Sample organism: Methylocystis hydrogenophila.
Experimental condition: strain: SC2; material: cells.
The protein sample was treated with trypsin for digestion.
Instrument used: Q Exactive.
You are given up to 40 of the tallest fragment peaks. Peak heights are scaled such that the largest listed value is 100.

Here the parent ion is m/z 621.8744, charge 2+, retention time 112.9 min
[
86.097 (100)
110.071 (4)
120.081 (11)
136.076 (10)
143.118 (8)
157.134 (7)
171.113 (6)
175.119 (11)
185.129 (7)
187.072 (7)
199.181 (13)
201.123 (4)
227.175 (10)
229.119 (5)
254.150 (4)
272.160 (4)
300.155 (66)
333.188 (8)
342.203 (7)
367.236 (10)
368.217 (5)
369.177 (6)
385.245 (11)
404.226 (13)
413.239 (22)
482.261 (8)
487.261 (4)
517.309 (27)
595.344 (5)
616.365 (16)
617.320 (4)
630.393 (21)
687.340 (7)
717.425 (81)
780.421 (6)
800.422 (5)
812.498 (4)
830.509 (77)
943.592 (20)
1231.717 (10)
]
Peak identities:
ion	m/z
y1 +R	175.12
y3 +SA	333.19
y4 +A	404.23
y5 +I	517.31
y6 +I	630.39
y7 +S	717.43
y8 +L	830.51
y9 +L	943.59
b2 +AD	187.07
b3 +L	300.16
b4 +L	413.24
y8-H2O	812.50
b6-H2O	595.34
a3	272.16
a4	385.25
int(IA-CO)	157.13
int(IA)	185.13
int(LL-CO)	199.18
int(LS)	201.12
int(LL)	227.18
int(DL)	229.12
int(DLL)	342.20
imm L/I	86.10
Matches:
  ADLLLSIIASAR [99%]
Theoretical neutral mass: 1241.7343 Da; Explained intensity: 81%; Bond coverage: 9 of 11; Order not fixed by the main ion series: A1-D2, S10-A11